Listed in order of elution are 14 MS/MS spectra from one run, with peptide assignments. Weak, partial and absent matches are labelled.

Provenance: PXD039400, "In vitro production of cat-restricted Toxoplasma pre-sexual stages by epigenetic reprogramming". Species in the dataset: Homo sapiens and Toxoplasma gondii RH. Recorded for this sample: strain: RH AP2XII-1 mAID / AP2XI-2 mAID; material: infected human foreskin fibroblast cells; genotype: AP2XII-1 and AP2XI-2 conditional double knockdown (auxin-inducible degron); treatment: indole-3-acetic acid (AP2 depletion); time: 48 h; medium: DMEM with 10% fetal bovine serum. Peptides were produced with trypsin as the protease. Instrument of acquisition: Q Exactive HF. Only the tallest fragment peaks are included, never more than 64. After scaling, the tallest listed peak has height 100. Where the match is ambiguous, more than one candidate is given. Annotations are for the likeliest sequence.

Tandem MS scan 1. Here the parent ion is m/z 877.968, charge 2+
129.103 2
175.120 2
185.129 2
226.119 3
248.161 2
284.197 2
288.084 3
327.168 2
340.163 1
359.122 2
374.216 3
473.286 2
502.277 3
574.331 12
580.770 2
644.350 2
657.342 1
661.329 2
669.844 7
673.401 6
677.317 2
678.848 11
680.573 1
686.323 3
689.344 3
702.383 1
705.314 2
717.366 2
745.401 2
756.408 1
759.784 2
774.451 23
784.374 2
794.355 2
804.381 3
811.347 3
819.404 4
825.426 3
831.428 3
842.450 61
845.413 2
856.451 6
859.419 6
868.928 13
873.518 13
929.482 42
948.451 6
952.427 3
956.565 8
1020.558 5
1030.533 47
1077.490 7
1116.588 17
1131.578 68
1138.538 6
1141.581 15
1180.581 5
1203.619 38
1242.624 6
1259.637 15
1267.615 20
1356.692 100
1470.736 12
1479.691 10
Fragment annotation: {"175.120": "y(1)", "502.277": "y(4)", "644.350": "y(6)", "745.401": "y(7)", "842.450": "y(8)", "929.482": "y(9)", "1030.533": "y(10)", "1131.578": "y(11)", "1259.637": "y(12)", "1356.692": "y(13)", "678.848": "y(13)^2", "1470.736": "y(14)", "185.129": "b(2)", "284.197": "b(3)", "825.426": "y(8)-NH3", "669.844": "y(13)-H2O^2", "226.119": "int PQ", "327.168": "int PQT", "340.163": "int NPQ"}
Rank 1: ALVNPQTTSPTAAAQQR picked at isotope +1 - 98%

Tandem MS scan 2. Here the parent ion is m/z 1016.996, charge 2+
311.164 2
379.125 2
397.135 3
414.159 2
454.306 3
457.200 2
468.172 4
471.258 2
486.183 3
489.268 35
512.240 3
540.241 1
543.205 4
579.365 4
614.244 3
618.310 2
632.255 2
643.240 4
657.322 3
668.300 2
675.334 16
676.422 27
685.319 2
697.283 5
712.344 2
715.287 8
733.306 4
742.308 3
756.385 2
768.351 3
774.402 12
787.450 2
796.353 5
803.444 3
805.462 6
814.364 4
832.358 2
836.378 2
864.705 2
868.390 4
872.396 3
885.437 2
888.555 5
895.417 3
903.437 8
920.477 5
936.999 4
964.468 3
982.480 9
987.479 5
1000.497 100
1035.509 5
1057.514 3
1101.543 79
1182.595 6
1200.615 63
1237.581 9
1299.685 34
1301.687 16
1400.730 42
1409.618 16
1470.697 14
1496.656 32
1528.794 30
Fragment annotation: {"489.268": "y(5)", "618.310": "y(6)", "675.334": "y(7)", "774.402": "y(8)", "903.437": "y(9)", "1000.497": "y(10)", "1101.543": "y(11)", "1200.615": "y(12)", "1299.685": "y(13)", "1400.730": "y(14)", "1528.794": "y(16)", "632.255": "b(7)", "733.306": "b(8)", "471.258": "y(5)-H2O", "657.322": "y(7)-H2O", "756.385": "y(8)-H2O", "885.437": "y(9)-H2O", "982.480": "y(10)-H2O", "1182.595": "y(12)-H2O", "486.183": "b(5)-H2O", "543.205": "b(6)-H2O", "614.244": "b(7)-H2O", "715.287": "b(8)-H2O", "814.364": "b(9)-H2O", "512.240": "int PEVGE"}
Rank 1: EESSAGATVVTPEVGEPSGTK picked at isotope +1 - 99%

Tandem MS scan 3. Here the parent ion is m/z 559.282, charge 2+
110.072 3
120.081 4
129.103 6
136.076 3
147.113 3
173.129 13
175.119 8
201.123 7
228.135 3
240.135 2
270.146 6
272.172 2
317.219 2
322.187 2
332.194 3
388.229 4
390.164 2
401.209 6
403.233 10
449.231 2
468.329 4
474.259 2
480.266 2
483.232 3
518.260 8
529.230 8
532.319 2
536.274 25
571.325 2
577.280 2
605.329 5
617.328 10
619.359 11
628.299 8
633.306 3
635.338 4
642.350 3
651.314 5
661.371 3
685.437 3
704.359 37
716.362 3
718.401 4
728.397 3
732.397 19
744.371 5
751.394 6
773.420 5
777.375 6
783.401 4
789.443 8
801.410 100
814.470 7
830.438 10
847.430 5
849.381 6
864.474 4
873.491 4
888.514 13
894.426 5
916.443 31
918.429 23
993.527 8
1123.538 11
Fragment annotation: {"175.119": "y(1)", "403.233": "y(3)", "518.260": "y(4)", "617.328": "y(5)", "704.359": "y(6)", "801.410": "y(7)", "401.209": "y(7)^2", "916.443": "y(8)", "201.123": "b(2)", "783.401": "y(7)-H2O", "173.129": "a(2)"}
Rank 1: SLDPSVDLDR picked at isotope +1 - 99%

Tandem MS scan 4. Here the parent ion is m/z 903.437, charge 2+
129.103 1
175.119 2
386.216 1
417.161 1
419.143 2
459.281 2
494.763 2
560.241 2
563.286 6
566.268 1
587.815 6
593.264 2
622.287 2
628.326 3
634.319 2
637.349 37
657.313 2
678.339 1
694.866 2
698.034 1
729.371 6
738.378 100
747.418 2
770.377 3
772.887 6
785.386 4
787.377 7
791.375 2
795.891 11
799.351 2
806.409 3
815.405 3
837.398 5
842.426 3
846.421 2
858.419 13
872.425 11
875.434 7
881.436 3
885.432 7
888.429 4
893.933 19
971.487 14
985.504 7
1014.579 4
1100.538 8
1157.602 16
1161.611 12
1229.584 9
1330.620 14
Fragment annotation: {"175.119": "y(1)", "386.216": "y(4)", "785.386": "y(8)", "872.425": "y(9)", "985.504": "y(10)", "1100.538": "y(11)", "1229.584": "y(12)", "1330.620": "y(13)", "657.313": "y(13)-NH3^2", "893.933": "p-NH3^2"}
Rank 1: LTMQTEDISGVNEGPGR picked at isotope +2 - 99%

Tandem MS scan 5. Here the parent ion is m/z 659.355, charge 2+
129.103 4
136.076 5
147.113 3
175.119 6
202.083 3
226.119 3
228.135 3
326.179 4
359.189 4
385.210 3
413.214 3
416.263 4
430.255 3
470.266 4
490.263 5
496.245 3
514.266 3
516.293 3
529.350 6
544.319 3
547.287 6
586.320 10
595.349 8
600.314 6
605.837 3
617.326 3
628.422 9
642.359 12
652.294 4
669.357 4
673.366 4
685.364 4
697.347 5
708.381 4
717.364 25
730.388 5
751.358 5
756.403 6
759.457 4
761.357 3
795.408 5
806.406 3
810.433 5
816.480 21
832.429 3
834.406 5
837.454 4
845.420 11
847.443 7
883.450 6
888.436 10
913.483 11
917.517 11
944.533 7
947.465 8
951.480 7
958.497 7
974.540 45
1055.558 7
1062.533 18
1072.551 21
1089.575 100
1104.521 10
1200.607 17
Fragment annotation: {"175.119": "y(1)", "416.263": "y(4)", "529.350": "y(5)", "628.422": "y(6)", "759.457": "y(7)", "816.480": "y(8)", "974.540": "y(10)", "1089.575": "y(11)", "228.135": "b(2)", "1072.551": "y(11)-NH3", "1200.607": "y(12)-NH3", "600.314": "y(12)-H2O^2"}
Rank 1: VQDGTGMVIVAAR picked at isotope +1 - 99%

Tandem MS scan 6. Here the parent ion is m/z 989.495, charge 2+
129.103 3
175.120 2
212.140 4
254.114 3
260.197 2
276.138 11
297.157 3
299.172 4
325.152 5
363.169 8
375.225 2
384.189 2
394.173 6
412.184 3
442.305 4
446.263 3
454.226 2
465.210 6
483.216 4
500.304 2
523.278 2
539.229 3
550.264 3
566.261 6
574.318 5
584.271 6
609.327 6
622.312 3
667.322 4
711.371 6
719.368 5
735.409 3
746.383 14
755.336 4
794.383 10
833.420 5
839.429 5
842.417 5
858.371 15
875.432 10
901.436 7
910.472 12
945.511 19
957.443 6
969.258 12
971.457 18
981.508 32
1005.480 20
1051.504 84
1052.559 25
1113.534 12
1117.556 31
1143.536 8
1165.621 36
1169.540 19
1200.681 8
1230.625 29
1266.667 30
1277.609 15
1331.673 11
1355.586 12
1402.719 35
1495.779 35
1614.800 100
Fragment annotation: {"260.197": "y(2)", "375.225": "y(3)", "446.263": "y(4)", "609.327": "y(5)", "746.383": "y(6)", "875.432": "y(7)", "1117.556": "y(9)", "1230.625": "y(10)", "1331.673": "y(11)", "1402.719": "y(12)", "1614.800": "y(14)", "276.138": "b(2)", "363.169": "b(3)", "129.103": "y(1)-H2O", "212.140": "b(2)-CH4SO", "299.172": "b(3)-CH4SO", "842.417": "b(8)-H2O"}
Rank 1: M[+15.9949]KSPDATLLEEHYADLK picked at isotope +1 - 99%

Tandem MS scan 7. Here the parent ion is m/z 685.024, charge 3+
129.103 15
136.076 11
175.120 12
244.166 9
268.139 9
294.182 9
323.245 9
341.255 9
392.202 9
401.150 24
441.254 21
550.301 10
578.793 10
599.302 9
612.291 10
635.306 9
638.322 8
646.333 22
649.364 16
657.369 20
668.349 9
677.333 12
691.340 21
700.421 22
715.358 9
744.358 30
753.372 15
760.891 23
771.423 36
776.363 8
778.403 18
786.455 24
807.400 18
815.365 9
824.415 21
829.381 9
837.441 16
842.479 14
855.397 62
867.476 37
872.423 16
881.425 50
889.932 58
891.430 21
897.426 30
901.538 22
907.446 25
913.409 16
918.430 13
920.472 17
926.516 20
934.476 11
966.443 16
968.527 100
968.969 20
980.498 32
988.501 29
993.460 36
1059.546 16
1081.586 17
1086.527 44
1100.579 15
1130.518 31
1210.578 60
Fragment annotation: {"744.358": "y(6)", "881.425": "y(7)", "1210.578": "y(10)", "855.397": "y(15)^2", "341.255": "b(3)", "129.103": "y(1)-H2O", "323.245": "b(3)-H2O", "872.423": "b(15)-H2O^2", "136.076": "immonium Y"}
Rank 1: KVIPGMDVSELHYEYAAK picked at isotope +3 - 60%

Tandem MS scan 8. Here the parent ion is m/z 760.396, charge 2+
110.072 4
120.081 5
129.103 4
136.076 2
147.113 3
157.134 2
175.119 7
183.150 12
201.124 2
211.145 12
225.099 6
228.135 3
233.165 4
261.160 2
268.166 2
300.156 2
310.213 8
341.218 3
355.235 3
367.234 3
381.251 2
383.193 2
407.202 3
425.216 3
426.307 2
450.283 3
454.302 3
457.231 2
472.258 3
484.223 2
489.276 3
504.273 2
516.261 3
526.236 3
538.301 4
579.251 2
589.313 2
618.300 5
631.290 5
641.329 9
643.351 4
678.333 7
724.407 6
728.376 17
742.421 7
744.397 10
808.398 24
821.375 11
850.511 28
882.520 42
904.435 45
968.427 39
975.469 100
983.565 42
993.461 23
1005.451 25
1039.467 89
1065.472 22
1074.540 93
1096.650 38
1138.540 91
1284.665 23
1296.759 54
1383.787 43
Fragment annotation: {"175.119": "y(1)", "489.276": "y(4)", "808.398": "y(7)", "968.427": "y(8)", "1039.467": "y(9)", "1138.540": "y(10)", "268.166": "b(3)", "381.251": "b(4)", "472.258": "y(4)-NH3", "618.300": "y(5)-H2O", "643.351": "y(6)-CH4SO", "744.397": "y(7)-CH4SO", "904.435": "y(8)-CH4SO", "975.469": "y(9)-CH4SO", "1074.540": "y(10)-CH4SO", "1284.665": "y(12)-CH4SO", "310.213": "int PIV"}
Rank 1: GIPIVAC[+57.0215]TAM[+15.9949]SLNR picked at isotope +1 - 99%

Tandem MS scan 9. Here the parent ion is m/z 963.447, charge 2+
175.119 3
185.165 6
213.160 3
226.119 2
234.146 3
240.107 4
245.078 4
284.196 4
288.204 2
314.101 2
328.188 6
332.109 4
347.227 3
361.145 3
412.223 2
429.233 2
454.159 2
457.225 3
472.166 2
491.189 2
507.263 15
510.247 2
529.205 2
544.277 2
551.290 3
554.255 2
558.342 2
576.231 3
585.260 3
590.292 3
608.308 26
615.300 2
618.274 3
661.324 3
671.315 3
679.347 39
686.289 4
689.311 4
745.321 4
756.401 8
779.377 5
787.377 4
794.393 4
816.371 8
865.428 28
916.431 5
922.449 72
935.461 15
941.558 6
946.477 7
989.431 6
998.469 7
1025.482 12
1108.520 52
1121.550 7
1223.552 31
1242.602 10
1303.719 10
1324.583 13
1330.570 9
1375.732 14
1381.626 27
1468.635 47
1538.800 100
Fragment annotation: {"234.146": "y(2)", "347.227": "y(3)", "507.263": "y(4)", "608.308": "y(5)", "679.347": "y(6)", "865.428": "y(7)", "922.449": "y(8)", "1108.520": "y(9)", "1223.552": "y(10)", "1324.583": "y(11)", "1381.626": "y(12)", "1468.635": "y(13)", "213.160": "b(2)", "328.188": "b(3)", "457.225": "b(4)", "590.292": "y(5)-H2O", "661.324": "y(6)-H2O", "185.165": "a(2)", "429.233": "a(4)", "245.078": "int DE", "314.101": "int DES-H2O", "332.109": "int DES"}
Rank 1: LVDESGTDWGWATC[+57.0215]LSK picked at isotope +1 - 99%

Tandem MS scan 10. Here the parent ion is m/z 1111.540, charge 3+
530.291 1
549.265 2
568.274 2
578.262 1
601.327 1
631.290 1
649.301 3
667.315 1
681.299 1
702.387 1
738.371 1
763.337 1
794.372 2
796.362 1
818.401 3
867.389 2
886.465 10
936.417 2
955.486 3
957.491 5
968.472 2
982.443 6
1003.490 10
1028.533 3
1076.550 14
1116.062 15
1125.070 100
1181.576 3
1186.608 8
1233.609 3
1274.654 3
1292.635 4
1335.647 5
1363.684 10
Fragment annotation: {"530.291": "y(5)", "601.327": "y(6)", "702.387": "y(7)", "886.465": "y(9)", "957.491": "y(10)", "1028.533": "y(11)", "1186.608": "y(13)", "1076.550": "y(22)^2", "1125.070": "y(23)^2", "667.315": "b(6)", "796.362": "b(7)", "867.389": "b(8)", "1116.062": "y(23)-H2O^2", "578.262": "b(5)-H2O", "649.301": "b(6)-H2O", "936.417": "b(9)-H2O", "549.265": "int PPPAAD"}
Rank 1: SVDFFAEASQPPPAADRNPFASAAPSTASQAPK picked at isotope +2 - 70%; SVDFFAEASQ[+0.9840]PPPAADRNPFASAAPSTASQAPK picked at isotope +1 - 15%
The 1 Da shift has two readings: isotope or deamidation.

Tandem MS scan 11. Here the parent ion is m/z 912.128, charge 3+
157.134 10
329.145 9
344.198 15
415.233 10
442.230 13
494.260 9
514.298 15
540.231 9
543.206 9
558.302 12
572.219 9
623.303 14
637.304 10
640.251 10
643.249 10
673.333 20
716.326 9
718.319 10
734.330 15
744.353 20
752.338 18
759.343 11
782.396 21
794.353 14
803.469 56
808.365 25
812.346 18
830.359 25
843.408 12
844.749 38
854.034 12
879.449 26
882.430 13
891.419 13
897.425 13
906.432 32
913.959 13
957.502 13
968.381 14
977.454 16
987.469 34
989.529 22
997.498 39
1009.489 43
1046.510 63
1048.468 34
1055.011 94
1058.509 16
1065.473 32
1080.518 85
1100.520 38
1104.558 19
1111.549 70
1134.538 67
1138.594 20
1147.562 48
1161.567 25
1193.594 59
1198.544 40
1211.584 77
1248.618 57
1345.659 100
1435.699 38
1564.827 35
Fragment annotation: {"494.260": "y(4)", "623.303": "y(5)", "752.338": "y(6)", "1009.489": "y(8)", "1080.518": "y(9)", "1193.594": "y(10)", "1435.699": "y(12)", "782.396": "y(13)^2", "997.498": "y(16)^2", "1055.011": "y(17)^2", "1111.549": "y(18)^2", "1211.584": "y(20)^2", "442.230": "b(4)", "734.330": "y(6)-H2O", "1046.510": "y(17)-NH3^2", "157.134": "a(2)", "906.432": "p-NH3^3", "329.145": "int QEA"}
Rank 1: AIQEALDW[+15.9949]LDKNQLAEKEEFEAK - 70%

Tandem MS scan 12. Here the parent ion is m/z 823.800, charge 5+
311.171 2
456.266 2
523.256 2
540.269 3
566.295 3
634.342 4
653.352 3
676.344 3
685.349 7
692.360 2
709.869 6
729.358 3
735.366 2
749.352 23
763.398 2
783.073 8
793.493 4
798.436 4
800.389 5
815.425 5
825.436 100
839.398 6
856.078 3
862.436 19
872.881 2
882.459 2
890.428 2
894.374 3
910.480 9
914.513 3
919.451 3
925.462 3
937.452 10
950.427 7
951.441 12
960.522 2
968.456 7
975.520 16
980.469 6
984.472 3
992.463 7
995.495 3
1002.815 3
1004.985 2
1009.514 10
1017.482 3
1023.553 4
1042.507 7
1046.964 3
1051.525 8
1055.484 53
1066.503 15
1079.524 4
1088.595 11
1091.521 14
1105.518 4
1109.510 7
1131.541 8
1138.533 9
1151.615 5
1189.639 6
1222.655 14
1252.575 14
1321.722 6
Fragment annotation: {"566.295": "y(4)", "729.358": "y(5)", "800.389": "y(6)", "937.452": "y(7)", "1066.503": "y(8)", "1252.575": "y(9)", "950.427": "y(14)^2", "1055.484": "y(16)^2", "951.441": "b(9)", "1109.510": "b(11)", "1051.525": "b(20)^2", "1105.518": "b(29)^3", "919.451": "y(7)-H2O", "1046.964": "y(16)-NH3^2", "1091.521": "b(11)-H2O", "1042.507": "b(20)-H2O^2", "456.266": "int PMKV"}
Rank 1: VGIEQTHDAGTPITEPMKVPLLC[+57.0215]C[+57.0215]DVWEHAYYLDR picked at isotope +1 - 90%

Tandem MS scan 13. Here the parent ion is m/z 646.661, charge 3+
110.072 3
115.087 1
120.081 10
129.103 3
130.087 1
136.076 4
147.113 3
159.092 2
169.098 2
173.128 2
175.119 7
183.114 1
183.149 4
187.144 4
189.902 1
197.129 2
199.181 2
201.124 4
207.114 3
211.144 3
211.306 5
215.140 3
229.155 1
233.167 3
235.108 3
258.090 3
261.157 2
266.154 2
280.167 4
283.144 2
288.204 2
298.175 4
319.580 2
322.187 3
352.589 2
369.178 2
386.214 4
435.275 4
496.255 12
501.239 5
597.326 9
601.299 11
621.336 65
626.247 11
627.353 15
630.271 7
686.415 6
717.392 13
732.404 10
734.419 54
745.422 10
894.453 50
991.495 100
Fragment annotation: {"175.119": "y(1)", "322.187": "y(2)", "435.275": "y(3)", "621.336": "y(5)", "734.419": "y(6)", "894.453": "y(7)", "991.495": "y(8)", "496.255": "y(8)^2", "235.108": "b(2)", "717.392": "y(6)-NH3", "627.353": "b(6)-H2O", "207.114": "a(2)", "173.128": "int LS-CO", "183.114": "int LS-H2O", "183.149": "int PL-CO", "201.124": "int LS", "211.144": "int PL", "233.167": "int IF-CO", "258.090": "int PC[+57.0215]", "261.157": "int IF", "280.167": "int SPL-H2O", "298.175": "int SPL", "597.326": "int PLSLAD", "120.081": "immonium F"}
Rank 1: FSPLSLADNPC[+57.0215]LGEIFR picked at isotope +2 - 95%

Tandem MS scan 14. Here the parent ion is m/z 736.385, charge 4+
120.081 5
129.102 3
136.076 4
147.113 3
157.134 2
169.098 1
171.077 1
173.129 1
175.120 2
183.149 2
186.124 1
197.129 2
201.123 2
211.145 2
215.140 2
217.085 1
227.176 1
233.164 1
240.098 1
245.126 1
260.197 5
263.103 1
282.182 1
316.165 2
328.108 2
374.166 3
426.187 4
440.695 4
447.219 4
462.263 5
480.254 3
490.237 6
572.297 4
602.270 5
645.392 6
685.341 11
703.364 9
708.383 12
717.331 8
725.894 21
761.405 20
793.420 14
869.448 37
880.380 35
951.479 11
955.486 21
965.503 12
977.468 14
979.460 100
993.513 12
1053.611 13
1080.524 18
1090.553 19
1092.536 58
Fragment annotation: {"147.113": "y(1)", "260.197": "y(2)", "645.392": "y(6)", "725.894": "y(13)^2", "761.405": "y(14)^2", "869.448": "y(16)^2", "880.380": "b(8)", "1092.536": "b(10)", "129.102": "y(1)-H2O", "173.129": "int LS-CO", "201.123": "int LS", "227.176": "int LL", "120.081": "immonium F", "136.076": "immonium Y"}
Rank 1: LQGPSPFEVLLSEAGGQRPYFSNALLK with an aluminium ion in place of three protons (+23.958 Da); the site is not settled - 40%